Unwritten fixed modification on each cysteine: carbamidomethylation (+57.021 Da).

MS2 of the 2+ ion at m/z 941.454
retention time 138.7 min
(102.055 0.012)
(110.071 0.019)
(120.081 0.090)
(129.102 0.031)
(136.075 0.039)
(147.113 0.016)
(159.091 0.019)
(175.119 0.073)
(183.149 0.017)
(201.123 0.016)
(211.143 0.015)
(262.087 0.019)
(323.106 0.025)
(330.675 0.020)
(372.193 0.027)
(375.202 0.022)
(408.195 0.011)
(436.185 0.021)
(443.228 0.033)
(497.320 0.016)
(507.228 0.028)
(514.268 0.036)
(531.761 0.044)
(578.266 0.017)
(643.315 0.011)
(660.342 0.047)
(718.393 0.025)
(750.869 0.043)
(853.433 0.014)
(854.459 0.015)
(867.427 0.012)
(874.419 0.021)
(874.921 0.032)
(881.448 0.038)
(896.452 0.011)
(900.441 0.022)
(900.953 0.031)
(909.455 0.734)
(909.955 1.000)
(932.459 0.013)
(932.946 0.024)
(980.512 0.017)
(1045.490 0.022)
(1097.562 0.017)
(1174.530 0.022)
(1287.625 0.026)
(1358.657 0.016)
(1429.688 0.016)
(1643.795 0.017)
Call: [+27.9949]-M[+15.9949]FLAALESSLDREAER
ID confidence: probable
Mods: formylation on the N-terminus and oxidation on M1 | Calculated monoisotopic mass: 1880.8938 Da | Bond coverage: 8 of 15 | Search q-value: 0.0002 | Source protein: Tripartite motif-containing protein 72 (Trim72, Q1XH17) | Position in protein: 181-196 | Species: Mus musculus
Assigned peaks: 175.119: y1, 375.202: y3, 660.342: y5, 531.761: y9^2, 323.106: b2, 436.185: b3, 507.228: b4, 578.266: b5, 643.315: y5-NH3, 1045.490: y9-NH3, 1174.530: y10-NH3, 1287.625: y11-NH3, 1358.657: y12-NH3, 1429.688: y13-NH3, 372.193: b3-CH4SO, 443.228: b4-CH4SO, 514.268: b5-CH4SO, 1643.795: b15-CH4SO, 408.195: a3, 909.455: prec-CH4SO^2, 932.946: prec-NH3^2, 102.055: imm(E), 120.081: imm(F), 909.955: prec-CH4SO^2 iso1

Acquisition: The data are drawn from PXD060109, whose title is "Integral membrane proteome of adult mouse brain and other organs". Biological source: Mus musculus. Sample details: genotype: wild type; material: skeletal muscle; extract: integral membrane fraction (carbonate-extracted); time: adult. Protease used: trypsin.